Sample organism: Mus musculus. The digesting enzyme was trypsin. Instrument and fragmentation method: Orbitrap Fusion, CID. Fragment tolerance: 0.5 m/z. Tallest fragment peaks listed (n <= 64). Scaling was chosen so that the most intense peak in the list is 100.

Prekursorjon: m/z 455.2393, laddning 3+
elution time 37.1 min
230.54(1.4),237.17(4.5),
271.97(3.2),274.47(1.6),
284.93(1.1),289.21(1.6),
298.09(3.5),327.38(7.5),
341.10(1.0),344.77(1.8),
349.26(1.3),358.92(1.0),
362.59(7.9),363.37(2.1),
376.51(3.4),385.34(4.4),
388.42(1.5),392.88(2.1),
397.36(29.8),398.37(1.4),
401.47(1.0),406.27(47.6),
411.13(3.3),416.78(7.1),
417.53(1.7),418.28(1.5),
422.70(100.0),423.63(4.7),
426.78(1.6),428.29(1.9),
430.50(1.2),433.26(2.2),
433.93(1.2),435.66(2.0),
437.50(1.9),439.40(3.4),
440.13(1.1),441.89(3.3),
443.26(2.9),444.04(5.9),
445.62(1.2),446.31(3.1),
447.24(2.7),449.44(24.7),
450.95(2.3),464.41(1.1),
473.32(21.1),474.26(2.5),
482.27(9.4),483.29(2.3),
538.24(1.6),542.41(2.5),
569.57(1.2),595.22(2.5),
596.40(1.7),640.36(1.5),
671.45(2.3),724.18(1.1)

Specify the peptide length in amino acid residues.
Peptide length = 7 residues.

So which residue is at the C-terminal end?
Lysine, i.e. K.

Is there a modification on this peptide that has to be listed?
Yes, the peptide is modified: a TMT 6/10/11-plex tag on the N-terminus, phosphorylation on S5 and a TMT 6/10/11-plex tag on K7.

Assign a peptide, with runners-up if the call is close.
#1 (tmt)-DHIES(ph)PK(tmt) [near certain]

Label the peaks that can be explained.
385.34 → y4^2+
392.88 → y5-98^2+
397.36 → b5-98^2+
422.70 → precursor-98^3+
441.89 → y5^2+
449.44 → precursor-18^3+
473.32 → y2
474.26 → y2 isotope
482.27 → b2
483.29 → b2 isotope
542.41 → y3-98
595.22 → b3
671.45 → y4-98

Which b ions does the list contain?
b2 and b3.

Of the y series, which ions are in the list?
y2, y4 and y5.